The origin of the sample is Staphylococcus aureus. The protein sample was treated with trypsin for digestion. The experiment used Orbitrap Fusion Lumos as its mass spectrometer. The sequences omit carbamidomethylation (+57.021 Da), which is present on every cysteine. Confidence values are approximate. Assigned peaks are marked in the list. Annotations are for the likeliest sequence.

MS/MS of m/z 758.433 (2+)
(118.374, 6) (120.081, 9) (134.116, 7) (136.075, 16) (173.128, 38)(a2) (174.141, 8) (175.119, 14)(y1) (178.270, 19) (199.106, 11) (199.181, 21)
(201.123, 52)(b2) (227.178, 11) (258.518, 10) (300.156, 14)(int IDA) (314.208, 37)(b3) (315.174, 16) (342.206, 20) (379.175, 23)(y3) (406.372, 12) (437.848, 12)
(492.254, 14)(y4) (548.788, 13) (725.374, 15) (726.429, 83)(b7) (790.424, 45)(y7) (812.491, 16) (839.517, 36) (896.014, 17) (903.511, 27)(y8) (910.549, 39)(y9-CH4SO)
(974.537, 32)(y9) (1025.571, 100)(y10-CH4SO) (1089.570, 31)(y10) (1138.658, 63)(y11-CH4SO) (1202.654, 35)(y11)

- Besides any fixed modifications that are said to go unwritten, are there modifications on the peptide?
  Yes - oxidation on M13.

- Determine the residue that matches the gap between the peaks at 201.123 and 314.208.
  A gap of 113.085 fits leucine or isoleucine (L/I), residue mass 113.084.

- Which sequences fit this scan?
  SIIIDAIGQLIGM[Oxidation]R (high, 99%)

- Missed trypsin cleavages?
  No.